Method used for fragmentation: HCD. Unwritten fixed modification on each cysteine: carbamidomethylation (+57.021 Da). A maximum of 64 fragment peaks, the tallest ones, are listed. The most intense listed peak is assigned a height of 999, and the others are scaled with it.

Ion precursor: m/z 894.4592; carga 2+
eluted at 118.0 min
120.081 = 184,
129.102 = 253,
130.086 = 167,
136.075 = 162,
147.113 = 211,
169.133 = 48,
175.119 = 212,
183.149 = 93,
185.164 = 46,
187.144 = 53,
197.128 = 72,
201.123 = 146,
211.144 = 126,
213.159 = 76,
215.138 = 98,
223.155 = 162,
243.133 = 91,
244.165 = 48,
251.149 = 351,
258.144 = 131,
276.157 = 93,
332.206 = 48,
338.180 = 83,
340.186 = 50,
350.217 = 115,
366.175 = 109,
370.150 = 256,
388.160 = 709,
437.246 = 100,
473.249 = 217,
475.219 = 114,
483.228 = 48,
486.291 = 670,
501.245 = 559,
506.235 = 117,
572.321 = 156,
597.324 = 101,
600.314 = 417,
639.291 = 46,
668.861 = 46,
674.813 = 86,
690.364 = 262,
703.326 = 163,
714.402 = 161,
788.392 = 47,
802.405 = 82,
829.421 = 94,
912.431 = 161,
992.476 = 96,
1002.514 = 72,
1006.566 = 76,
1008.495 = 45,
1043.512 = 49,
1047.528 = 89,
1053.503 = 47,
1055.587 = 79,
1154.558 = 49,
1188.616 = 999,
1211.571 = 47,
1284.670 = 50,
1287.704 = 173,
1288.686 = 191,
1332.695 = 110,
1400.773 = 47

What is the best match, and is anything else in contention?
YSHLVPVYDVEPLEK
Confidence: firm, 99%

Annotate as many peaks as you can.
1188.616 (y10) | 388.160 (b3) | 486.291 (y4) | 501.245 (b4) | 600.314 (b5) | 251.149 (internal-HL) | 370.150 (b3-18) | 129.102 (y1-18) | 473.249 (a4) | 147.113 (y1) | 130.086 (y1-17) | 703.326 (internal-PVYDVE) | 223.155 (internal-HL-28) | 136.075 (imm Y) | 714.402 (y6) | 572.321 (a5) | 258.144 (y2-18) | 211.144 (internal-PL) | 350.217 (internal-HLV) | 475.219 (internal-PVYD) | 597.324 (y5-18) | 437.246 (internal-SHLV) | 215.138 (internal-LE-28) | 992.476 (y8) | 829.421 (y7) | 183.149 (internal-PL-28) | 276.157 (y2) | 243.133 (internal-LE) | 338.180 (internal-SHL) | 213.159 (internal-LV) | 197.128 (internal-VP) | 340.186 (internal-EPL) | 169.133 (internal-VP-28) | 483.228 (b4-18) | 1400.773 (y12) | 185.164 (internal-LV-28)

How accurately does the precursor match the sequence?
The theoretical value, m/z 894.4644, yields a relative error of -5.8 ppm.

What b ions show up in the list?
b3, b4 and b5.